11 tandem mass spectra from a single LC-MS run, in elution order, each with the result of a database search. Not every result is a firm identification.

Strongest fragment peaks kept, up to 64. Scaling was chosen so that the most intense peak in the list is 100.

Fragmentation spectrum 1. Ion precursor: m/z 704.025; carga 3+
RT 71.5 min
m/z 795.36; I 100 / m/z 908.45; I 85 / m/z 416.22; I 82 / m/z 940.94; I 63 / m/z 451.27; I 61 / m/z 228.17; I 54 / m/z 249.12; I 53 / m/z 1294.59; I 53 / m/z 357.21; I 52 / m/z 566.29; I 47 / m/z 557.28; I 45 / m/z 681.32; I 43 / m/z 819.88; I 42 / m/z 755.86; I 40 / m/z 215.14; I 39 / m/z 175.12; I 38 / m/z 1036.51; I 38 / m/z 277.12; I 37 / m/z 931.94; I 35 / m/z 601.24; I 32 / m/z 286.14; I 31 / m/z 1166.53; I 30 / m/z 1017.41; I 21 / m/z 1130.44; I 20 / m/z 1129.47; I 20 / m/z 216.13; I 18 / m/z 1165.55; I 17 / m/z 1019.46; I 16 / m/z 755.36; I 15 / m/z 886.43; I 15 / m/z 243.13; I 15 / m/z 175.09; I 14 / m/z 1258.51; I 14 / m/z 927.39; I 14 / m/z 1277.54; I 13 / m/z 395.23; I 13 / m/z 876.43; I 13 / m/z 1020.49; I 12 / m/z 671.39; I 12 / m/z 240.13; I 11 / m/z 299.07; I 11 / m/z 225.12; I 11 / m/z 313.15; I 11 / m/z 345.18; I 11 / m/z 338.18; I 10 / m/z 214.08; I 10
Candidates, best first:
#1 VKEIESKEEQLNDDLYR at M+2 (99%)
Modifications: none
Elemental formula: C90H146N24O34
Taxon: Saccharomyces cerevisiae
Measured neutral mass: 2109.053 Da (M+2 peak)
Peak identities:
175.12  y1+
215.14  int(EI-CO)
216.13  int(SK)
225.12  int(EI-H2O)
228.17  b2+
243.13  int(EI)
338.18  y2+
345.18  int(ESK)
357.21  b3+
451.27  y3+
566.29  y4+
681.32  y5+
755.36  y12++
755.86  y12++ iso1
795.36  y6+
819.88  y13++
876.43  y14++
908.45  y7+
931.94  y15-H2O++
1036.51  y8+
1165.55  y9+
1294.59  y10+

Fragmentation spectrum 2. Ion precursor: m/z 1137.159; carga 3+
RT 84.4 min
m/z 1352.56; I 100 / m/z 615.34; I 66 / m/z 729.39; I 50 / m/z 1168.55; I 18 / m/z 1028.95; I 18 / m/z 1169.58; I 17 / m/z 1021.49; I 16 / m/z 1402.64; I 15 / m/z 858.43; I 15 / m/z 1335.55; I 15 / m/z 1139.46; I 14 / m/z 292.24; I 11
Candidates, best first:
#1 KGGNSDSNYTN[Deamidated]GGVPNQNNSSM[Oxidation]FYENPEITR at M+1 (70%)
#2 KGGN[Deamidated]SDSNYTNGGVPNQNNSSM[Oxidation]FYENPEITR at M+1 (10%)
#3 KGGNSDSN[Deamidated]YTNGGVPNQNNSSM[Oxidation]FYENPEITR at M+1 (10%)
Taxon: Saccharomyces cerevisiae
Measured neutral mass: 3408.455 Da (M+1 peak)
Peak identities (top candidate):
615.34  y5+
729.39  y6+
858.43  y7+
1021.49  y8+
1028.95  y17++
1139.46  b11+
1168.55  y9+
1335.55  b14-NH3+
1352.56  b14+
1402.64  y11+

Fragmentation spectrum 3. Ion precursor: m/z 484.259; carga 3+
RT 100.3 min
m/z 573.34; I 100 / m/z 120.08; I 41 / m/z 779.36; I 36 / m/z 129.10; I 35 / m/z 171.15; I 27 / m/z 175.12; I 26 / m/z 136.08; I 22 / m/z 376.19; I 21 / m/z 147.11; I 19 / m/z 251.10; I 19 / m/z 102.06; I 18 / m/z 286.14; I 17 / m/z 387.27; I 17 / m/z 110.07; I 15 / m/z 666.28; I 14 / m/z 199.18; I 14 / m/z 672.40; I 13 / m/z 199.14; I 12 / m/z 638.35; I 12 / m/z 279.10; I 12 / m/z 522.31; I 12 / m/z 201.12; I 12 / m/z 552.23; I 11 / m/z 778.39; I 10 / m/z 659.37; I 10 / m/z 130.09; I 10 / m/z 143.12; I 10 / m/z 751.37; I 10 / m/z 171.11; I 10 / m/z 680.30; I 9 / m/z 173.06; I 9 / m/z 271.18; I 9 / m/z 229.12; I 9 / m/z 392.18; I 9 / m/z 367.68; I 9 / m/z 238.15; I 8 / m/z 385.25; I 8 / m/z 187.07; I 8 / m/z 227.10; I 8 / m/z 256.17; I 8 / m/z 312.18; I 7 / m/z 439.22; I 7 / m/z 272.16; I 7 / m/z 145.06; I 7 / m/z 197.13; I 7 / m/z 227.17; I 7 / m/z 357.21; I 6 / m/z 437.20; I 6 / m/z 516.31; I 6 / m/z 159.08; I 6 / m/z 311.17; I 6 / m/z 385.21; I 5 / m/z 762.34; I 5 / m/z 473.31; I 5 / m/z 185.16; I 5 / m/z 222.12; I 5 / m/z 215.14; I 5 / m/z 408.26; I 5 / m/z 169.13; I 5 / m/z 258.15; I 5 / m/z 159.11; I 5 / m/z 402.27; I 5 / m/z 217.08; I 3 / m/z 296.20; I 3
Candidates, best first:
#1 DYILQSADAAGVVK at M+1 (90%)
Modifications: none
Elemental formula: C64H104N16O22
Taxon: Saccharomyces cerevisiae
Measured neutral mass: 1449.755 Da (M+1 peak)
Peak identities:
129.10  y1-H2O+
130.09  y1-NH3+
136.08  immonium Y
147.11  y1+
251.10  a2+
279.10  b2+
392.18  b3+
402.27  y4+
473.31  y5+
659.37  y7+

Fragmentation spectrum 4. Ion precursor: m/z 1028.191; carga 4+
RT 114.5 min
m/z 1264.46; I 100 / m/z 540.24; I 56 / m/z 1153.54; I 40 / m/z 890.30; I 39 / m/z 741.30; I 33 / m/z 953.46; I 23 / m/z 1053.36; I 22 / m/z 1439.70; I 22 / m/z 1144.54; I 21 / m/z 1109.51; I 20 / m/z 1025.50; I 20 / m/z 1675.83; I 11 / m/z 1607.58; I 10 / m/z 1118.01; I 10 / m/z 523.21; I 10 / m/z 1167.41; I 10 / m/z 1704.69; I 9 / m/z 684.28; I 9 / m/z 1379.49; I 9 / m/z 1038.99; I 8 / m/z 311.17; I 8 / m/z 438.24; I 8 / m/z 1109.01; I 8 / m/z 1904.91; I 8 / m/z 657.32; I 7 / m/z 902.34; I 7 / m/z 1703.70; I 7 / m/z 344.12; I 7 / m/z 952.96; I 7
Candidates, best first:
#1 LNSEGRPVGDATELHVGGN[Deamidated]GDGTAPVNNDPNYC[Methylthio]GPC[Methylthio]YGAK at M+1 (90%)
Modifications: deamidation on N19, methylthio (MMTS) blocking on C33 and methylthio (MMTS) blocking on C36
Elemental formula: C169H258N50O62S4
Taxon: Saccharomyces cerevisiae
Measured neutral mass: 4108.735 Da (M+1 peak)
Peak identities:
311.17  int(PVN)
344.12  int(NND)
438.24  y4+
540.24  int(PVNND)
657.32  b6+
684.28  y6+
741.30  y7+
890.30  y8+
902.34  y16++
952.96  b19++
953.46  b19++ iso1
1025.50  b10+
1038.99  b21++
1053.36  y9+
1109.01  b23-H2O++
1109.51  b23-NH3++
1118.01  b23++
1144.54  b24-H2O++
1153.54  b24++
1167.41  y10+
1264.46  y11+
1379.49  y12+
1439.70  b14+
1607.58  y14+
1675.83  b16+
1904.91  b19+

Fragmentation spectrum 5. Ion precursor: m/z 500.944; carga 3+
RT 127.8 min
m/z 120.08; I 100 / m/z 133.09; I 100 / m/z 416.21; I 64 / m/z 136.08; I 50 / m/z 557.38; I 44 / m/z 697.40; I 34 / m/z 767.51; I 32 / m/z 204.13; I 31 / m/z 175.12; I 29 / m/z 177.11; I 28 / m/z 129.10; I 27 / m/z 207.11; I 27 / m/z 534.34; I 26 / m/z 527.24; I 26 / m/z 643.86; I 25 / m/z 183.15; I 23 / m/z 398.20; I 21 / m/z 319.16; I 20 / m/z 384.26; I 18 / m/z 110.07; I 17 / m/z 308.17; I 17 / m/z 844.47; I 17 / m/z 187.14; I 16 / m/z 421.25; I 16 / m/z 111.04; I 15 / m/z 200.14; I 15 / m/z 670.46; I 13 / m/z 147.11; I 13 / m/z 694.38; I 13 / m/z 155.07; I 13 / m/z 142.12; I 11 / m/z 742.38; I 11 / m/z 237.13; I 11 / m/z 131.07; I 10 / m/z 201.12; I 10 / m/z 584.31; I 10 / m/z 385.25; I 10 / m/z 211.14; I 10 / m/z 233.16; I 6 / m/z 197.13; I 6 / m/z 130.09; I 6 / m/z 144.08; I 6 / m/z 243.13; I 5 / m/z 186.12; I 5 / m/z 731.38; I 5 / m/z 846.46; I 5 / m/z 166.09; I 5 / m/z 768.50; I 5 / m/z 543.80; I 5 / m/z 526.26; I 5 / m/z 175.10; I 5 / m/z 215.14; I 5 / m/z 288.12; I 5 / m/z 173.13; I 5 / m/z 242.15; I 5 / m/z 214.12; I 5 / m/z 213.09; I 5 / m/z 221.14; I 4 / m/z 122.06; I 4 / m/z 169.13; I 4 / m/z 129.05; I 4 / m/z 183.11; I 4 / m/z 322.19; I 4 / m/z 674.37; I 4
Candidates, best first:
#1 VHAILYFLQPN[Deamidated]GK (99%)
Modifications: deamidation on N11
Elemental formula: C72H109N17O18
Taxon: Saccharomyces cerevisiae
Measured neutral mass: 1499.810 Da
Peak identities:
110.07  immonium H
120.08  immonium F
129.10  y1-H2O+
130.09  y1-NH3+
136.08  immonium Y
147.11  y1+
186.12  y2-H2O+
204.13  y2+
213.09  int(PN[Deamidated])
237.13  b2+
242.15  int(LQ)
308.17  b3+
319.16  y3+
322.19  int(HAI)
398.20  y4-H2O+
416.21  y4+
421.25  b4+
527.24  y5-NH3+
534.34  b5+
697.40  b6+
844.47  b7+

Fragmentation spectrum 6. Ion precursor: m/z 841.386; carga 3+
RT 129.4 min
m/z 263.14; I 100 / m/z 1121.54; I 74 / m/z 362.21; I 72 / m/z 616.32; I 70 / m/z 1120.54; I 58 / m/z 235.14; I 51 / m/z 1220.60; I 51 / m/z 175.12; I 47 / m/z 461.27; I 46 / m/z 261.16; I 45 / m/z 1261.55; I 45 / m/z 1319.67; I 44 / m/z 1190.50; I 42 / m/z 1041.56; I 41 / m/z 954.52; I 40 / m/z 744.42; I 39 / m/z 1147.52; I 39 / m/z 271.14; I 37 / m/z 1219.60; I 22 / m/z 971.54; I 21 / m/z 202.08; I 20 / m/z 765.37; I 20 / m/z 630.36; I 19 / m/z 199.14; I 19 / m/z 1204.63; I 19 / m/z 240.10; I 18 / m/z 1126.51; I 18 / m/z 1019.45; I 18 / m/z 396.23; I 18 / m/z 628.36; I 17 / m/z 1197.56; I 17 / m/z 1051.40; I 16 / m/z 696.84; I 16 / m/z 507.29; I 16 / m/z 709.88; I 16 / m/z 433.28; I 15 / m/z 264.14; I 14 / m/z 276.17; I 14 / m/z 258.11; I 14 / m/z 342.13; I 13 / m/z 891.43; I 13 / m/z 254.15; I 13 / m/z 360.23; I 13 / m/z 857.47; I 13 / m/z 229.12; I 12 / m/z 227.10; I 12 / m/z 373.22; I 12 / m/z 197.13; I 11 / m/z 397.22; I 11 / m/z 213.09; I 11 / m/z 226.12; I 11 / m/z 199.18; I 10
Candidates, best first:
#1 FKSPDESVEQLADYM[Oxidation]EEFVNK at M+1 (90%)
Modifications: oxidation on M15
Elemental formula: C111H165N25O40S
Taxon: Saccharomyces cerevisiae
Measured neutral mass: 2521.136 Da (M+1 peak)
Peak identities:
254.15  y4++
261.16  y2+
276.17  b2+
360.23  y3+
507.29  y4+
765.37  y6+
1019.45  b9+
1147.52  b10+
1190.50  y9+
1261.55  y10+

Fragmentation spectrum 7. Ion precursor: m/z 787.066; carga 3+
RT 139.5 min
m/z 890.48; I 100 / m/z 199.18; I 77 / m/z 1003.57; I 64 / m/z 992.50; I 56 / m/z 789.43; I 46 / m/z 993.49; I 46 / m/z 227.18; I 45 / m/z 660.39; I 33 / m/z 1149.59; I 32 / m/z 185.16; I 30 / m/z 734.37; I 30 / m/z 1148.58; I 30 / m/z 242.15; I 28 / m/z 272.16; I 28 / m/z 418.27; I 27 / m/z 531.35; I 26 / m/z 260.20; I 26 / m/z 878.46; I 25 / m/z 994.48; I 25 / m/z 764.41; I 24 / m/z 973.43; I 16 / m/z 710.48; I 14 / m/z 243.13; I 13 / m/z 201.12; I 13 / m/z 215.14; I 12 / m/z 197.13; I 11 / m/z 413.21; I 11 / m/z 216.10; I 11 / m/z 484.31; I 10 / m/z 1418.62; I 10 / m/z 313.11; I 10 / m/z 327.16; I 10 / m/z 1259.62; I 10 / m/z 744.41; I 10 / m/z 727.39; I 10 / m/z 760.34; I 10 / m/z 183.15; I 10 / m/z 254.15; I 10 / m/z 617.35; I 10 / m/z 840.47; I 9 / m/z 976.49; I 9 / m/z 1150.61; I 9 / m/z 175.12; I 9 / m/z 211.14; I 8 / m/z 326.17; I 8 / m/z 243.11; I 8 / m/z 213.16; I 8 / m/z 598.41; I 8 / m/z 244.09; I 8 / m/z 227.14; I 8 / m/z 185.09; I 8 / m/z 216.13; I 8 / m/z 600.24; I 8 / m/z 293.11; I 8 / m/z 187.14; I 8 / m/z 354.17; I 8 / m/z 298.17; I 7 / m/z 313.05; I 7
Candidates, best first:
#1 SKEELFYENSQLTEEISALK at M+1 (85%)
#2 other (15%)
Modifications: none
Elemental formula: C104H164N24O38
Taxon: Saccharomyces cerevisiae
Measured neutral mass: 2358.176 Da (M+1 peak)
Peak identities:
201.12  y4-NH3++
216.13  b2+
254.15  int(ISA-H2O)
260.20  y2+
272.16  int(ISA)
327.16  b3-H2O+
418.27  y4+
531.35  y5+
660.39  y6+
734.37  b6+
789.43  y7+
890.48  y8+
1003.57  y9+

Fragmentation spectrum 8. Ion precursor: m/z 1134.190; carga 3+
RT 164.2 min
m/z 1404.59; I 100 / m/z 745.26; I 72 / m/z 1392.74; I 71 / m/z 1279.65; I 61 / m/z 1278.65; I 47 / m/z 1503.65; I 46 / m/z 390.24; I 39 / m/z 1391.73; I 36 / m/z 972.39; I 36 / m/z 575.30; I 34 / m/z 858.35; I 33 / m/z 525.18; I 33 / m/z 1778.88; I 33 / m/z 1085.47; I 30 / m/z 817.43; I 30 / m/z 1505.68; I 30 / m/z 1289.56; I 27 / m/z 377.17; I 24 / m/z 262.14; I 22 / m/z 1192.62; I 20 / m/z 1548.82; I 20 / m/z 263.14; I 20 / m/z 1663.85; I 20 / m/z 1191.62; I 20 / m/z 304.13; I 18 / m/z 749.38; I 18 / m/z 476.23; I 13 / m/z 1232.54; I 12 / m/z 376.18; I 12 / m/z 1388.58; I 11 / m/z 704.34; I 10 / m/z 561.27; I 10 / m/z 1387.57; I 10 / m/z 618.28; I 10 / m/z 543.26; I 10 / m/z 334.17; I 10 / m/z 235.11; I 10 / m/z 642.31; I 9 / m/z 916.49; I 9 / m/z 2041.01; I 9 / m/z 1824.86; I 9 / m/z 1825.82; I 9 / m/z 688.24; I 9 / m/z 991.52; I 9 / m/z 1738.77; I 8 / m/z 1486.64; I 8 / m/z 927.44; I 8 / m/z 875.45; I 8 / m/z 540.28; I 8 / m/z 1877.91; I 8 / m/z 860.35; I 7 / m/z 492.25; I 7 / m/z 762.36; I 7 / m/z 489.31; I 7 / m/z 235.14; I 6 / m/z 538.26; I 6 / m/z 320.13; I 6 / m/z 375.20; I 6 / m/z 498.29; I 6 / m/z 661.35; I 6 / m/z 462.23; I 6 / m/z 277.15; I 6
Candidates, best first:
#1 SVFSSAGLDSAQQNLASSFVN[Deamidated]GFLNLGYC[Methylthio]NDK (90%)
Modifications: deamidation on N21 and methylthio (MMTS) blocking on C29
Elemental formula: C147H222N38O51S2
Taxon: Saccharomyces cerevisiae
Measured neutral mass: 3399.548 Da
Peak identities:
235.11  int(FS)
262.14  y2+
334.17  b3+
375.20  int(FLN)
376.18  y3+
525.18  y4+
561.27  b6-H2O+
618.28  b7-H2O+
688.24  y5+
745.26  y6+
749.38  b8+
858.35  y7+
972.39  y8+
1085.47  y9+
1232.54  y10+
1289.56  y11+
1387.57  y12-NH3+
1388.58  y12-NH3+ iso1
1404.59  y12+
1486.64  y13-NH3+
1503.65  y13+

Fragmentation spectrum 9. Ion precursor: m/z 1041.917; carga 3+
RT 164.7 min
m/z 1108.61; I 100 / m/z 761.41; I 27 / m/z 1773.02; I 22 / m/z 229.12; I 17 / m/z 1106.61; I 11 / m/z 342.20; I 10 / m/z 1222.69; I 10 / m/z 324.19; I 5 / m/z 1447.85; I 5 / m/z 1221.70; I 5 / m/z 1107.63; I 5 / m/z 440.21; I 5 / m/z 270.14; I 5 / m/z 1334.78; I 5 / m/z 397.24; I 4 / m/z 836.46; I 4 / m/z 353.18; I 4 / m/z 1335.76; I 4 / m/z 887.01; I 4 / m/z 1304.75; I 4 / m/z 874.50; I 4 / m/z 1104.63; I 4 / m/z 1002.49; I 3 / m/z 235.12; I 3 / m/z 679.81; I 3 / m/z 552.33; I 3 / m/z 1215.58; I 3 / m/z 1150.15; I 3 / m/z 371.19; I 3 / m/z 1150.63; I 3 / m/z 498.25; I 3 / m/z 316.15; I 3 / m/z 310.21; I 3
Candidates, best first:
#1 EVLSSPVLSPN[Deamidated]VQPLDILIPHLPSTSLTR (75%)
#2 EVLSSPVLSPNVQ[Deamidated]PLDILIPHLPSTSLTR (15%)
Taxon: Saccharomyces cerevisiae
Measured neutral mass: 3122.729 Da
Peak identities (top candidate):
229.12  b2+
235.12  int(PH)
310.21  int(PVL)
324.19  b3-H2O+
342.20  b3+
371.19  int(SSPV)
397.24  int(SPVL)
440.21  int(PN[Deamidated]VQ)
498.25  b5-H2O+
552.33  int(PLDIL)
761.41  y7+
874.50  y8+
887.01  y16++
1106.61  y20++
1108.61  y10+
1150.15  y21++
1221.70  y11+
1304.75  y24++
1334.78  y12+
1447.85  y13+
1773.02  y16+

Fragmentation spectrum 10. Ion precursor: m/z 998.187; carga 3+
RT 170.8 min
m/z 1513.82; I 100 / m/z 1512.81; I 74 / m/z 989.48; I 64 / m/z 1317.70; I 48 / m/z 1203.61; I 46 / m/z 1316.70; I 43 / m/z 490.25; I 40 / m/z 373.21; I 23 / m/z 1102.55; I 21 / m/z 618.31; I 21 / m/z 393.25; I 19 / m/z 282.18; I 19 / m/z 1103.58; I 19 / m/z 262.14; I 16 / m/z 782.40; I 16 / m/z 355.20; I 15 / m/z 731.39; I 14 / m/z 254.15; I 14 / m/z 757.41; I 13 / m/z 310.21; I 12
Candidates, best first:
#1 GTITYYTSFYPALPVLTLEEIQDLDK at M+2 (90%)
Modifications: none
Elemental formula: C140H212N28O44
Taxon: Saccharomyces cerevisiae
Measured neutral mass: 2991.539 Da (M+2 peak)
Peak identities:
254.15  b3-H2O+
262.14  y2+
282.18  int(PAL)
310.21  int(LPV)
355.20  b4-H2O+
373.21  b4+
490.25  y4+
618.31  y5+
731.39  y6+
989.48  y8+
1102.55  y9+
1203.61  y10+
1316.70  y11+
1317.70  y11+ iso1
1512.81  y13+
1513.82  y13+ iso1

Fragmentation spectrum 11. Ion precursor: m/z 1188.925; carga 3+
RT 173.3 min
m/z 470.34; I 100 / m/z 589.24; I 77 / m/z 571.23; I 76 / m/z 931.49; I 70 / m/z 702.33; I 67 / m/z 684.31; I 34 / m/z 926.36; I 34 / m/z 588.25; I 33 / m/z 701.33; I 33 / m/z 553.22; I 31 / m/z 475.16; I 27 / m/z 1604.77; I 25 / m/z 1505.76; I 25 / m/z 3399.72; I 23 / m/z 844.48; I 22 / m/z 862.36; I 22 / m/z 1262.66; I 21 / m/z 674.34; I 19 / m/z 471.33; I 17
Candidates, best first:
#1 TAEESAIPC[Methylthio]DLILLDGSAIVNEAM[Oxidation]LSGESTPLLK at M+2 (60%)
#2 other (40%)
Measured neutral mass: 3563.753 Da (M+2 peak)
Peak identities:
470.34  y4+
571.23  b6-H2O+
588.25  int(PC[Methylthio]DLI)
589.24  b6+
684.31  b7-H2O+
701.33  int(PC[Methylthio]DLIL)
702.33  b7+
844.48  y8+
931.49  y9+
1262.66  y12+
1505.76  y14+

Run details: Organism(s): Saccharomyces cerevisiae. Experimental condition: material: whole cell lysate, affinity pulldown eluate; medium: YPD; time: mid-exponential phase. enzyme=trypsin. Mass spectrometer used: Q Exactive.